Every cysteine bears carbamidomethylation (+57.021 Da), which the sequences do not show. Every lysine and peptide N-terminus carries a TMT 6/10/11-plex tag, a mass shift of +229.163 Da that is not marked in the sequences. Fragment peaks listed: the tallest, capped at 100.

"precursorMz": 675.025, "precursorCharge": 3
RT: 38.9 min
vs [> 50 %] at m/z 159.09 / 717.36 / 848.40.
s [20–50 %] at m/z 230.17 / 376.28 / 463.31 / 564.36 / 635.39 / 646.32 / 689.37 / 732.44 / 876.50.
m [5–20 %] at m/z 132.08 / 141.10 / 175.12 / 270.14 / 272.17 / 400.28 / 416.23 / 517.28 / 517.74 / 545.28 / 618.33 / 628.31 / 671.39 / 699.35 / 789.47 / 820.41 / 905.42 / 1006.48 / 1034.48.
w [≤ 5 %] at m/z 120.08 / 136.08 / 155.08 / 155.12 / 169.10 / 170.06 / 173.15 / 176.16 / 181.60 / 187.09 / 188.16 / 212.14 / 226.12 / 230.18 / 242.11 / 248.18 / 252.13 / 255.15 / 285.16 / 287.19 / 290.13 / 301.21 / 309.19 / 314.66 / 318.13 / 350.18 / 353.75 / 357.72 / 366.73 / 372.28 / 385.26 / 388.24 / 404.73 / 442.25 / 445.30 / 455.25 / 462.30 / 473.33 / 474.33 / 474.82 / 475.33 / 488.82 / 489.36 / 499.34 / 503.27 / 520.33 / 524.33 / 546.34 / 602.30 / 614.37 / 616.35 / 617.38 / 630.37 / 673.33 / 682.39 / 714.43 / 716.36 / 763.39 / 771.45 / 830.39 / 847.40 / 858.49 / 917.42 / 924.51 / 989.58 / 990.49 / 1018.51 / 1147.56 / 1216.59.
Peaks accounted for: y(1) at 376.28 | y(2) at 463.31 | y(3) at 564.36 | y(4) at 635.39 | y(5) at 732.44 | y(5) 2+ at 366.73 | y(6) at 789.47 | y(7) at 876.50 | y(8) at 989.58 | y(11) 2+ at 689.37 | b(1) at 287.19 | b(2) at 416.23 | b(3) at 545.28 | b(4) at 646.32 | b(5) at 717.36 | b(6) at 848.40 | b(7) at 1034.48 | b(8) at 1147.56 | y(2)-H2O at 445.30 | y(3)-H2O at 546.34 | y(4)-H2O at 617.38 | y(4)-H2O 2+ at 309.19 | y(5)-H2O at 714.43 | y(5)-H2O 2+ at 357.72 | y(6)-H2O at 771.45 | y(7)-H2O at 858.49 | b(4)-H2O at 628.31 | b(5)-H2O at 699.35 | b(6)-H2O at 830.39 | b(9)-H2O at 1216.59 | a(2) at 388.24 | a(3) at 517.28 | a(4) at 618.33 | a(6) at 820.41 | a(7) at 1006.48 | PA-CO internal at 141.10 | GP internal at 155.08 | PA internal at 169.10 | GPA internal at 226.12 | SGP internal at 242.11 | PAT-H2O internal at 252.13 | PAT internal at 270.14 | MW-CO internal at 290.13 | MW internal at 318.13 | immonium W at 159.09 | cleaved tag at 230.17
Top hit: GEETAMWISGPATSK [confident, 99%]
Elemental formula: C83[13C]8H145N19[15N]2O28S
Calculated monoisotopic mass: 2022.0498 Da
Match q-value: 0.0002
Source protein: cAMP and cAMP-inhibited cGMP 3',5'-cyclic phosphodiesterase 10A (Pde10a, Q9QYJ6)
Location: 768-782
Order not fixed by the main ion series: none

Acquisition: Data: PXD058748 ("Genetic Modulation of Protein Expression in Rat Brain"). Organism: Rattus norvegicus. Recorded for this sample: material: whole brain. Proteolysis was carried out with trypsin. Fragmentation by HCD; spectra measured on Orbitrap Fusion.